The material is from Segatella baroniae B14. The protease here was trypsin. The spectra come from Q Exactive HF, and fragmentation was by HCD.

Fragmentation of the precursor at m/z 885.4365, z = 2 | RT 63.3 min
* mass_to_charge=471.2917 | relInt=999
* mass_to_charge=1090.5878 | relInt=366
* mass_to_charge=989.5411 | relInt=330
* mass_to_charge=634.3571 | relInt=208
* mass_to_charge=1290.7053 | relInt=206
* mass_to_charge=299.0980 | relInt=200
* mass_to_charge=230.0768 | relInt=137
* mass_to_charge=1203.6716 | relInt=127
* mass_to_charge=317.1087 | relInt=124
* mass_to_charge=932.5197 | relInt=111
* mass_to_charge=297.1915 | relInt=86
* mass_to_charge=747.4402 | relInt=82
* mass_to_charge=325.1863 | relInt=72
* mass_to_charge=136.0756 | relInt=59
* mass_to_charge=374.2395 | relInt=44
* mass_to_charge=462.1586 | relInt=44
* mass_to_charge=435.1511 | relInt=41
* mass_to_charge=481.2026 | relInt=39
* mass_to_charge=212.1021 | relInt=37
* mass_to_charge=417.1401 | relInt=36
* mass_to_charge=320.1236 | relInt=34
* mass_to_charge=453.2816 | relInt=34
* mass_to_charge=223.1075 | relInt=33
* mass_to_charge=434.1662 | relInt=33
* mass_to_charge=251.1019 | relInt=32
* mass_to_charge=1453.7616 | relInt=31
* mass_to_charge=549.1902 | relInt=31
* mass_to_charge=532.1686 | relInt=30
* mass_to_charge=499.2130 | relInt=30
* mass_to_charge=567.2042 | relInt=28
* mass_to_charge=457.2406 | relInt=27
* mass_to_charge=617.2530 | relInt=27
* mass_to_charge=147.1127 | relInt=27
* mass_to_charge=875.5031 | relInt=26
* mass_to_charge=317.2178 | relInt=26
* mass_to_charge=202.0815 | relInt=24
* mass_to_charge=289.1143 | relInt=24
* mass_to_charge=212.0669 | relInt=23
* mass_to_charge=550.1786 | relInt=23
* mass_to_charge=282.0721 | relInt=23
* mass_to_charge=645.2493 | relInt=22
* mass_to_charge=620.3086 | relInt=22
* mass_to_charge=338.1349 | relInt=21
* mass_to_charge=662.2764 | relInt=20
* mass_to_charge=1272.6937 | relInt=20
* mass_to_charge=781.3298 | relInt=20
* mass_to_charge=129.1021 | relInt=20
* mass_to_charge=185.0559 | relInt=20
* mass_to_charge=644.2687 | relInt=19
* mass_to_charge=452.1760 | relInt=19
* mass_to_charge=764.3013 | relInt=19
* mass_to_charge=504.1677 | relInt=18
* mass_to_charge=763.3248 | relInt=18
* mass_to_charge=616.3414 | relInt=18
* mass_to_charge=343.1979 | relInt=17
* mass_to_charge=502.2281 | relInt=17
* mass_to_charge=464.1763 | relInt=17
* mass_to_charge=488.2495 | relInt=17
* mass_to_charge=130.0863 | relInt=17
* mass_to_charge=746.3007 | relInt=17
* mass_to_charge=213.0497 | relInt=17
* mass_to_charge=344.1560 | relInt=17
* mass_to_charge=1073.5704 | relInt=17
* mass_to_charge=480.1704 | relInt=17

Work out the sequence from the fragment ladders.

In neutral form, the 2+ precursor at m/z 885.4365 has a mass of 1768.858 Da.

The y ladder begins at 19.018 (water plus a proton) and is read from the C-terminus:
y1 147.1127: +128.0949 = K
y3 317.2178: +170.1051 = tentatively A + V, or G + L/I, order unknown
y4 374.2395: +57.0217 = G
y5 471.2917: +97.0522 = P
y6 634.3571: +163.0654 = Y
y7 747.4402: +113.0831 = L/I
y8 875.5031: +128.0629 = Q
y9 932.5197: +57.0166 = G
y10 989.5411: +57.0214 = G
y11 1090.5878: +101.0467 = T
y12 1203.6716: +113.0838 = L/I
y13 1290.7053: +87.0337 = S
y14 1453.7616: +163.0563 = Y
From: last y ion; to: whole peptide (MH+); difference: 316.10 = a stretch of undetermined residues

b-ion ladder, read starting at the N-terminus, from a single proton (1.007):
b2 230.0768: +229.0695 = tentatively D + N, order unknown
b3 317.1087: +87.0319 = S
b4 480.1704: +163.0617 = Y
b5 567.2042: +87.0338 = S
b7 781.3298: +214.1256 = tentatively L/I + T, order unknown

Putting the steps together: (229.0695 Da)SYSLTGGQLYPG(170.1051 Da)K. This is not a full sequence. L stands for leucine or isoleucine, which have the same mass.

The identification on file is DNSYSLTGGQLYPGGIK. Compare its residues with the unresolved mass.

DN accounts for the 229.0695 gap (calc. 229.070).
GI accounts for the 170.1051 gap (calc. 170.106).
Calculated mass 1768.863 Da; observed 1768.858 Da.

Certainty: 0.99
Assignments: y5 471.29 | y11 1090.59 | y10 989.54 | y6 634.36 | y13 1290.71 | b3-18 299.10 | b2 230.08 | y12 1203.67 | b3 317.11 | y9 932.52 | y7 747.44 | internal PGGI 325.19 | imm(Y) 136.08 | y4 374.24 | b4-18 462.16 | internal PGG 212.10 | internal SYS-18 320.12 | internal SY-28 223.11 | internal SY 251.10 | y14 1453.76 | b5-18 549.19 | b5 567.20 | y1 147.11 | y8 875.50 | y3 317.22 | a2 202.08 | a3 289.11 | b2-18 212.07 | b5-17 550.18 | internal SYS 338.13 | b6-18 662.28 | y13-18 1272.69 | b7 781.33 | y1-18 129.10 | a4 452.18 | b7-17 764.30 | b7-18 763.32 | y1-17 130.09 | b2-17 213.05 | internal TGGQ 344.16 | y11-17 1073.57 | b4 480.17